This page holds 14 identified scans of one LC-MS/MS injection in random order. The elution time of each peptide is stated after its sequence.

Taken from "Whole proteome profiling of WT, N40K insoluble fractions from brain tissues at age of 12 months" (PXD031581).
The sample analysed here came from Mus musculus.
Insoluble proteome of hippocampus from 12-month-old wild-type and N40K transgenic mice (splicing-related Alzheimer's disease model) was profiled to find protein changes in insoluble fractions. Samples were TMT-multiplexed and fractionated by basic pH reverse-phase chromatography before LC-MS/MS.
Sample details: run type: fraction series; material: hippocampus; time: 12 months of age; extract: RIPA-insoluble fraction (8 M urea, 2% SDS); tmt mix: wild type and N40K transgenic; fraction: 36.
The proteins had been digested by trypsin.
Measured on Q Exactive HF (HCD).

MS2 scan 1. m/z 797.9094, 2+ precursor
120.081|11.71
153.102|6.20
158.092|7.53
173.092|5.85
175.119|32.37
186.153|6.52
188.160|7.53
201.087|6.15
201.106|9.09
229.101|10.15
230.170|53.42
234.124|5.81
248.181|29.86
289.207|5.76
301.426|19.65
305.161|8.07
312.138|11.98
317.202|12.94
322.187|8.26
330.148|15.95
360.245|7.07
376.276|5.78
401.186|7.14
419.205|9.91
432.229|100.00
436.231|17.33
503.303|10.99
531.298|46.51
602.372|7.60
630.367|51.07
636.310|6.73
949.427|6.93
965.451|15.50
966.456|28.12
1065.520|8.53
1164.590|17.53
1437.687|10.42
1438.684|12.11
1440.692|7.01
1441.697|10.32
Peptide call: [+229.1629]-SDVVPMTAENFR
Confidence: 99%
Fragment assignments: immonium F (120.081), y(1)-NH3 (158.092), internal TA (173.092), y(1) (175.119), internal AE (201.087), internal PM-CO (201.106), internal PM (229.101), intact tag (230.170), a(1) (289.207), y(2)-NH3 (305.161), internal PMT-H2O (312.138), b(1) (317.202), y(2) (322.187), internal PMT (330.148), internal PMTA (401.186), y(3)-NH3 (419.205), b(2) (432.229), y(3) (436.231), a(3) (503.303), b(3) (531.298), a(4) (602.372), b(4) (630.367), y(5) (636.310), y(8) (965.451)
Recorded at 47.3 min

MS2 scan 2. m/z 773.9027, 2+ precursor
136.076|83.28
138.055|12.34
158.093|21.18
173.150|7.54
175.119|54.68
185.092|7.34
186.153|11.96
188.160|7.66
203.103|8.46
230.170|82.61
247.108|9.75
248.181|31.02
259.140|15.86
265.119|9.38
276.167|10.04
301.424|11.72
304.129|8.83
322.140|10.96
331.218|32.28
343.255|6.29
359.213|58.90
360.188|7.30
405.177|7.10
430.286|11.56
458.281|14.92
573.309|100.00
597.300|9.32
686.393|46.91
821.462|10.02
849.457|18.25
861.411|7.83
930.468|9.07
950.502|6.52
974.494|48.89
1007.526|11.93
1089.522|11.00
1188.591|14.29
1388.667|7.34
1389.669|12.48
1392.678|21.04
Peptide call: [+229.1629]-EVDLYTGYTTR
Confidence: 99%
Fragment assignments: immonium Y (136.076), y(1)-NH3 (158.093), y(1) (175.119), internal TT-H2O (185.092), internal TT (203.103), intact tag (230.170), internal YT-H2O (247.108), y(2)-NH3 (259.140), internal YT (265.119), y(2) (276.167), internal YTG-H2O (304.129), internal YTG (322.140), a(1) (331.218), b(1) (359.213), y(3)-NH3 (360.188), a(2) (430.286), b(2) (458.281), b(3) (573.309), y(5) (597.300), b(4) (686.393), a(5) (821.462), b(5) (849.457), y(7) (861.411), b(6) (950.502), y(8) (974.494), b(7) (1007.526), y(9) (1089.522), y(10) (1188.591)
Recorded at 43.6 min

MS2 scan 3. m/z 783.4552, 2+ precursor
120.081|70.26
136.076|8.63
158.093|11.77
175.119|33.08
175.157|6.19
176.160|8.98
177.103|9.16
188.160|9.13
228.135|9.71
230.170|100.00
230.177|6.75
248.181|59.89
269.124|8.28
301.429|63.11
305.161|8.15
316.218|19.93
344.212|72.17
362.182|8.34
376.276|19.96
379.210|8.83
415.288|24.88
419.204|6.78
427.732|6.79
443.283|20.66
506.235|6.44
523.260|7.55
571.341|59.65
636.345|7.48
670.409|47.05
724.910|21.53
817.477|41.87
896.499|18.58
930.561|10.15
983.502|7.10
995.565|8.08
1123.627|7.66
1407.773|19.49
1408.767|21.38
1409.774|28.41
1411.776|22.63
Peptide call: [+229.1629]-NVQVFLISGGFR
Confidence: 99%
Fragment assignments: immonium F (120.081), y(1)-NH3 (158.093), y(1) (175.119), internal VQ (228.135), intact tag (230.170), y(2)-NH3 (305.161), a(1) (316.218), b(1) (344.212), y(3)-NH3 (362.182), y(3) (379.210), a(2) (415.288), y(4)-NH3 (419.204), b(2) (443.283), y(5)-NH3 (506.235), y(5) (523.260), b(3) (571.341), y(6) (636.345), b(4) (670.409), b(5) (817.477), y(8) (896.499), b(6) (930.561), y(9) (995.565), y(10) (1123.627)
Recorded at 83.8 min

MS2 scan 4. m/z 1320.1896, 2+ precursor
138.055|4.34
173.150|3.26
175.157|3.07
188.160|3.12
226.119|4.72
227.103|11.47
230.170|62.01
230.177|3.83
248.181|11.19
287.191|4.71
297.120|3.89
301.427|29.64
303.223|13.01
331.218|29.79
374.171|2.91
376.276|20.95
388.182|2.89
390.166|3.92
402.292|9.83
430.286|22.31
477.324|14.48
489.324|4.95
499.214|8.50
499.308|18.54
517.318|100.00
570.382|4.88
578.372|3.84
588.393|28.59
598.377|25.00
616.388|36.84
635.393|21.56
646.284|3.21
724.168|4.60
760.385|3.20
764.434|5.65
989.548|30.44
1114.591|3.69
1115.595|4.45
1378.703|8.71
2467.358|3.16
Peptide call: [+229.1629]-TVSVPSEGQFPEYPQEGTTK[+229.1629]
Confidence: 99%
Fragment assignments: internal PQ (226.119), internal PE (227.103), intact tag (230.170), a(1) (303.223), b(1) (331.218), internal FPE (374.171), y(1) (376.276), internal PEY (390.166), a(2) (402.292), b(2) (430.286), y(2) (477.324), a(3) (489.324), internal PSEGQ (499.214), b(3)-H2O (499.308), b(3) (517.318), y(3) (578.372), a(4) (588.393), b(4)-H2O (598.377), b(4) (616.388), y(4) (635.393), internal PSEGQF (646.284), y(5) (764.434), y(7) (989.548), b(9) (1114.591), b(9) 13C (1115.595), y(10) (1378.703)
Recorded at 54.9 min

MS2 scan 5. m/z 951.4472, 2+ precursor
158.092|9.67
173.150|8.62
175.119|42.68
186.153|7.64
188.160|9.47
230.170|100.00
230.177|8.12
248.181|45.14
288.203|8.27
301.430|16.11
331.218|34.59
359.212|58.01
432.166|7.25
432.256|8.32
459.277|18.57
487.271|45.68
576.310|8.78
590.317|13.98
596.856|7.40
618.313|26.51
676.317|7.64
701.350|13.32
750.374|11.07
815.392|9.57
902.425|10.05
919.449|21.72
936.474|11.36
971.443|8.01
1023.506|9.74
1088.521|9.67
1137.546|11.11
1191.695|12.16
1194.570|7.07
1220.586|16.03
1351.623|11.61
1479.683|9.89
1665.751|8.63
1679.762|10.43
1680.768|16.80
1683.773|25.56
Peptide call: [+229.1629]-EQMM[+15.9949]NSSVSSGSGSLR
Confidence: 98%
Fragment assignments: y(1)-NH3 (158.092), y(1) (175.119), intact tag (230.170), y(2) (288.203), a(1) (331.218), b(1) (359.212), y(4) (432.256), a(2) (459.277), b(2) (487.271), y(6) (576.310), a(3) (590.317), b(3) (618.313), b(4)-CH4SO (701.350), y(8) (750.374), b(5)-CH4SO (815.392), b(6)-CH4SO (902.425), y(10)-NH3 (919.449), y(10) (936.474), y(11) (1023.506), b(8)-CH4SO (1088.521), y(12) (1137.546), y(13)-CH4SO (1220.586), y(14)-CH4SO (1351.623), y(15)-CH4SO (1479.683)
Recorded at 25.4 min

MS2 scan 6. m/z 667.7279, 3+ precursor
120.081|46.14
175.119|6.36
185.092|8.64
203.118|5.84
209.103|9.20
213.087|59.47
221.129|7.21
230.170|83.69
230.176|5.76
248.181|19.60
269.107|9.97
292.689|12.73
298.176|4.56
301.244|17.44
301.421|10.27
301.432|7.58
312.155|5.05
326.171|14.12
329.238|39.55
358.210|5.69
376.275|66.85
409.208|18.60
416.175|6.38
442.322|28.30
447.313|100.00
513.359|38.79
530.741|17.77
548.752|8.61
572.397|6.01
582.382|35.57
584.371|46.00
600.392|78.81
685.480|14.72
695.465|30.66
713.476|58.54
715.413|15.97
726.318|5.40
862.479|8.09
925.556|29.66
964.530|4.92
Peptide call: [+229.1629]-VIASLPDLTFMHAK[+229.1629]
Confidence: 99%
Fragment assignments: immonium F (120.081), internal PD-CO (185.092), internal HA (209.103), internal PD (213.087), intact tag (230.170), internal MH (269.107), y(3)²⁺ (292.689), internal SLP (298.176), a(1) (301.244), internal LPD (326.171), b(1) (329.238), y(4)²⁺ (358.210), y(1) (376.275), internal FMH (416.175), b(2) (442.322), y(2) (447.313), b(3) (513.359), a(4) (572.397), b(4)-H2O (582.382), y(3) (584.371), b(4) (600.392), a(5) (685.480), b(5)-H2O (695.465), b(5) (713.476), y(4) (715.413), y(5) (862.479), b(7) (925.556)
Recorded at 91.1 min

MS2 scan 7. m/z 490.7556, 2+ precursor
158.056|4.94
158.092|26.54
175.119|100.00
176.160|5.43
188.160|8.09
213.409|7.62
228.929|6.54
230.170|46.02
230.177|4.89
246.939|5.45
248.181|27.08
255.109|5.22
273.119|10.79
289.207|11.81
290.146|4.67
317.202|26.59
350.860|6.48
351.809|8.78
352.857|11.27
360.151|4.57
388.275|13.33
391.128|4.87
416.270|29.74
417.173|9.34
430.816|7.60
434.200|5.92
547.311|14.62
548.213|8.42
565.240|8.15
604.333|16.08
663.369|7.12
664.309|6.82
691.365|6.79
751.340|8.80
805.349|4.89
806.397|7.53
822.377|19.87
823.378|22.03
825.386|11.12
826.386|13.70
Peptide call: [+229.1629]-SVMGSDR
Confidence: 99%
Fragment assignments: y(1)-NH3 (158.092), y(1) (175.119), intact tag (230.170), y(2)-NH3 (273.119), a(1) (289.207), y(2) (290.146), b(1) (317.202), y(3)-NH3 (360.151), a(2) (388.275), internal MGSD (391.128), b(2) (416.270), y(4)-NH3 (417.173), y(4) (434.200), b(3) (547.311), y(5)-NH3 (548.213), y(5) (565.240), b(4) (604.333), a(5) (663.369), y(6) (664.309), b(5) (691.365), b(6) (806.397)
Recorded at 18.7 min

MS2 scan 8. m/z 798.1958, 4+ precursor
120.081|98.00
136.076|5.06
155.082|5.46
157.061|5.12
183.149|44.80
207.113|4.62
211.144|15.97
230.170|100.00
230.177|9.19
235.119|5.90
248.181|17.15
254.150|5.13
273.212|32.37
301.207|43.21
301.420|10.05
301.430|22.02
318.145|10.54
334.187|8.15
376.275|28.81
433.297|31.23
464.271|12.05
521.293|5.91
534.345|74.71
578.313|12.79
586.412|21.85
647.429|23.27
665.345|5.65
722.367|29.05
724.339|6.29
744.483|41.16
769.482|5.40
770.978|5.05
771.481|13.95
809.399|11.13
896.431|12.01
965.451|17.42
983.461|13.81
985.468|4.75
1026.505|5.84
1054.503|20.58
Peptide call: [+229.1629]-AYGGSGSSSAFTSFLPPRPLVHPLTGK[+229.1629]
Confidence: 99%
Fragment assignments: immonium F (120.081), immonium Y (136.076), internal LP-CO (183.149), internal LP (211.144), intact tag (230.170), internal HP (235.119), a(1) (273.212), b(1) (301.207), internal VHP (334.187), y(1) (376.275), y(2) (433.297), b(2) (464.271), b(3) (521.293), y(3) (534.345), b(4) (578.313), y(4) (647.429), b(5) (665.345), b(6) (722.367), y(5) (744.483), y(12)²⁺ (770.978), b(7) (809.399), b(8) (896.431), b(9)-H2O (965.451), b(9) (983.461), a(10) (1026.505), b(10) (1054.503)
Recorded at 85.6 min

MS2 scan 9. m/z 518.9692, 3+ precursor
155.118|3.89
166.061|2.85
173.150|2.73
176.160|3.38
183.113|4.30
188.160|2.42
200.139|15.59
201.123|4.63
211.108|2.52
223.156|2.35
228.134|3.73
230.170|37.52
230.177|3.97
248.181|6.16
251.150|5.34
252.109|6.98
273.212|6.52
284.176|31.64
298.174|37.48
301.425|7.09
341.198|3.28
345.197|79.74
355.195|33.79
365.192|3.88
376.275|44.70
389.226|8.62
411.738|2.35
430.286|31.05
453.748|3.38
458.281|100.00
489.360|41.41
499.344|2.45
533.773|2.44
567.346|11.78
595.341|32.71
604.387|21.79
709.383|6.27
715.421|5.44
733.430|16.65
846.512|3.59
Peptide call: [+229.1629]-DIHNLEDIK[+229.1629]
Confidence: 99%
Fragment assignments: internal NL-CO (200.139), internal IH-CO (223.156), internal NL (228.134), intact tag (230.170), internal IH (251.150), internal HN (252.109), b(3)²⁺ (298.174), b(1) (345.197), b(4)²⁺ (355.195), internal IHN (365.192), y(1) (376.275), b(5)²⁺ (411.738), a(2) (430.286), b(2) (458.281), y(2) (489.360), b(7)²⁺ (533.773), a(3) (567.346), b(3) (595.341), y(3) (604.387), b(4) (709.383), y(4)-H2O (715.421), y(4) (733.430), y(5) (846.512)
Recorded at 44.7 min

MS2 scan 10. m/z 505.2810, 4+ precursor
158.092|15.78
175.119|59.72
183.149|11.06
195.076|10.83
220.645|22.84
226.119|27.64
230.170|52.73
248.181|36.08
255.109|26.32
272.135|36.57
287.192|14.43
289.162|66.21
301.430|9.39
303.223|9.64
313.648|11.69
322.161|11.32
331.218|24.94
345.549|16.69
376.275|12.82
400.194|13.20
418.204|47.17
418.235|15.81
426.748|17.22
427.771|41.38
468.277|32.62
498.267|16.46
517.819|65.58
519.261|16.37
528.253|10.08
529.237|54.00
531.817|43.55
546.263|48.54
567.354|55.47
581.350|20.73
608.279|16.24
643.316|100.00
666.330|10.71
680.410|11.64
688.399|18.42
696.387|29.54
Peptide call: [+229.1629]-THLDRPLVVDPQENR
Confidence: 99%
Fragment assignments: y(1)-NH3 (158.092), y(1) (175.119), internal PQ (226.119), intact tag (230.170), y(2)-NH3 (272.135), y(2) (289.162), a(1) (303.223), y(5)-NH3²⁺ (313.648), y(5)²⁺ (322.161), b(1) (331.218), y(3)-H2O (400.194), y(3) (418.204), b(5)-NH3²⁺ (418.235), b(5)²⁺ (426.748), b(2) (468.277), y(4)-H2O (528.253), y(4)-NH3 (529.237), b(7)²⁺ (531.817), y(4) (546.263), y(5) (643.316), b(10)²⁺ (688.399), b(4) (696.387)
Recorded at 32.8 min

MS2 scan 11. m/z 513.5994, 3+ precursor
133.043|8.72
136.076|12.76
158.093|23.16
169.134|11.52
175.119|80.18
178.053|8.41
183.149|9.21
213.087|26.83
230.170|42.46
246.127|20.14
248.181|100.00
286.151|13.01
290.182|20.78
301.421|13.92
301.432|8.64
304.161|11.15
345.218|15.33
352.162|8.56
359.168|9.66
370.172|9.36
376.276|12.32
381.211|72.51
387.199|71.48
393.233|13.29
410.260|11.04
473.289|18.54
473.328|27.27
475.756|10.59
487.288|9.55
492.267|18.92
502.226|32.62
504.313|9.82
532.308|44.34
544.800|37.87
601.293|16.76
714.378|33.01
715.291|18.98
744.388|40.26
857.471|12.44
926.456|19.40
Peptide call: [+229.1629]-YRPDLVDM[+15.9949]ER
Confidence: 99%
Fragment assignments: immonium Y (136.076), y(1)-NH3 (158.093), y(1) (175.119), intact tag (230.170), y(2)-H2O (286.151), y(2) (304.161), b(4)²⁺ (381.211), y(3)-CH4SO (387.199), b(1) (393.233), b(6)²⁺ (487.288), prec-CH4SO³⁺ (492.267), y(4)-CH4SO (502.226), b(2)-NH3 (532.308), b(7)²⁺ (544.800), y(5)-CH4SO (601.293), y(6)-CH4SO (714.378), b(4)-NH3 (744.388), b(5)-NH3 (857.471), y(8)-CH4SO (926.456)
Recorded at 30.8 min

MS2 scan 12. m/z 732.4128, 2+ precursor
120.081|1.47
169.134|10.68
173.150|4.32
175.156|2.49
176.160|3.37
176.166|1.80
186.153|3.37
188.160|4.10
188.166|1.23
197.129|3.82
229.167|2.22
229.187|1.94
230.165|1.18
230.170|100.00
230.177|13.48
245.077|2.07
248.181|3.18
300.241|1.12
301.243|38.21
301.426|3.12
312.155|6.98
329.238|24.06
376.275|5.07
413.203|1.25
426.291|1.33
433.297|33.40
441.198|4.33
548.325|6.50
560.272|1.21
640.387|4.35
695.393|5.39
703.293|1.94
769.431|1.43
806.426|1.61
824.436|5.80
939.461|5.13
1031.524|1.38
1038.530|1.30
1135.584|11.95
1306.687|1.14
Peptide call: [+229.1629]-VPVDEFDGK[+229.1629]
Confidence: 99%
Fragment assignments: immonium F (120.081), internal PV-CO (169.134), internal PV (197.129), intact tag (230.170), internal DE (245.077), a(1) (301.243), internal PVD (312.155), b(1) (329.238), y(1) (376.275), b(2) (426.291), y(2) (433.297), internal PVDE (441.198), y(3) (548.325), b(4) (640.387), y(4) (695.393), internal PVDEFD (703.293), b(5) (769.431), y(5)-H2O (806.426), y(5) (824.436), y(6) (939.461), b(7) (1031.524), y(7) (1038.530), y(8) (1135.584)
Recorded at 49.1 min

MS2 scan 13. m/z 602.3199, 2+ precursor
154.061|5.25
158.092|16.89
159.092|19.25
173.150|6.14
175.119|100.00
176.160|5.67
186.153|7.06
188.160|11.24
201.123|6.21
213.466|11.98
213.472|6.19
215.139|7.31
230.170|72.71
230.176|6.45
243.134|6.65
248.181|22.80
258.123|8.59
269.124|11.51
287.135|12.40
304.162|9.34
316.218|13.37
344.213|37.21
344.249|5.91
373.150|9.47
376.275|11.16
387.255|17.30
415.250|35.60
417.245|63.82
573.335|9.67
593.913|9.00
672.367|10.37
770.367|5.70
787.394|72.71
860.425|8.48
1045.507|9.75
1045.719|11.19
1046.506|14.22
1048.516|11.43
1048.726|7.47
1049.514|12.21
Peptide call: [+229.1629]-NAWADIER
Confidence: 99%
Fragment assignments: y(1)-NH3 (158.092), immonium W (159.092), y(1) (175.119), internal IE-CO (215.139), intact tag (230.170), internal IE (243.134), internal AW (258.123), y(2)-NH3 (287.135), y(2) (304.162), a(1) (316.218), b(1) (344.213), internal WAD (373.150), a(2) (387.255), b(2) (415.250), y(3) (417.245), a(3) (573.335), b(4) (672.367), b(5)-NH3 (770.367), b(5) (787.394), y(7) (860.425)
Recorded at 38.6 min

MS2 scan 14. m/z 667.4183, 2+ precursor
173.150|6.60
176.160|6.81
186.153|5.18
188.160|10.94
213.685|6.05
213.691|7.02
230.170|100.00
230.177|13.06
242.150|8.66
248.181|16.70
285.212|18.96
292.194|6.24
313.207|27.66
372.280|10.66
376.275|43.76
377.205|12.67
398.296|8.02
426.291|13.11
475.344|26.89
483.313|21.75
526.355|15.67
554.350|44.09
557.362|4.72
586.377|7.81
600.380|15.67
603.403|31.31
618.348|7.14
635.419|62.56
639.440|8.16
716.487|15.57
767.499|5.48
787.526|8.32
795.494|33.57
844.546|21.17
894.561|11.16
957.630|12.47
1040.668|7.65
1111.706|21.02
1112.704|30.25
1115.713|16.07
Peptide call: [+229.1629]-M[+15.9949]LGAIQVK[+229.1629]
Confidence: 99%
Fragment assignments: intact tag (230.170), internal LGA (242.150), y(1) (376.275), b(1) (377.205), b(2)-CH4SO (426.291), y(2) (475.344), b(3)-CH4SO (483.313), b(4)-CH4SO (554.350), y(3)-NH3 (586.377), y(3) (603.403), b(4) (618.348), prec-CH4SO²⁺ (635.419), y(4) (716.487), y(5) (787.526), b(6)-CH4SO (795.494), y(6) (844.546), b(7)-CH4SO (894.561), y(7) (957.630)
Recorded at 46.4 min